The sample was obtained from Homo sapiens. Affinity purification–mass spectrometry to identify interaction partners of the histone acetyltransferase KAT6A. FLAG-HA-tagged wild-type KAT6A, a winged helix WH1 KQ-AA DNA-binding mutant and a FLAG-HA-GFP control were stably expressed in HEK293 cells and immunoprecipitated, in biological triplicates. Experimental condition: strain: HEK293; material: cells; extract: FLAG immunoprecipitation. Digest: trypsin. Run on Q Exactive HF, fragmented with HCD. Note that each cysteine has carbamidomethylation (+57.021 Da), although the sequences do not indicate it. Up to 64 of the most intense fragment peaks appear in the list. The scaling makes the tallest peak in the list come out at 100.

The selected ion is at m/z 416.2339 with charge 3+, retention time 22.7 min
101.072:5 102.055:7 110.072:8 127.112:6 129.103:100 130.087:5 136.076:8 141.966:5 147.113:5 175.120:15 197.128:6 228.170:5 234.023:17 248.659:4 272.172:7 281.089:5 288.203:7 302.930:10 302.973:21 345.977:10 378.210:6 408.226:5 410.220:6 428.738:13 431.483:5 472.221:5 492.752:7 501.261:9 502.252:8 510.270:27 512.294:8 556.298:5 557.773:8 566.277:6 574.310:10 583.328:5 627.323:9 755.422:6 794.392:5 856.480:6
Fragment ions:
- immonium H, 110.072
- immonium Y, 136.076
- y1, 175.120
- b2, 228.170
- y6++, 378.210
- y7++, 428.738
- y8-H2O++, 501.261
- y8++, 510.270
- y4, 512.294
- y9++, 574.310
- y5, 627.323
- y6, 755.422
- y7, 856.480
Suggested sequence: VKYTKDHTVR (0.99)
Modifications: none; Elemental formula: C55H91N17O16; Precursor mass error: -2.5 ppm; Backbone bonds with an ion: 7 of 9; Protein's organism: Homo sapiens; Measured neutral mass: 1245.680 Da; Residues the ladder does not order: H7-V9